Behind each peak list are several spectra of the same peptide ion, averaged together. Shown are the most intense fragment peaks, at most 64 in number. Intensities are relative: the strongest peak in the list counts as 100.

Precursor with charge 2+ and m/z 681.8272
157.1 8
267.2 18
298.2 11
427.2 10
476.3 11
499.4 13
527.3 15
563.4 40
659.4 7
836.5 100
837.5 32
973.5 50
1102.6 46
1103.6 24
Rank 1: FIEHC(cam)LSSVDR, probability 0.99
Mods: carbamidomethylation on C5
Theoretical neutral mass: 1361.6398 Da
Identified fragments: y4 at 476.3, y5 at 563.4, y7 at 836.5, y8 at 973.5, y9 at 1102.6, b4 at 527.3, y1-H2O at 157.1, a4 at 499.4, y7 isotope at 837.5, y9 isotope at 1103.6

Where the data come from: The material is from Zea mays. Frag. method: HCD. MS2 resolution: low (0.5 m/z tolerance).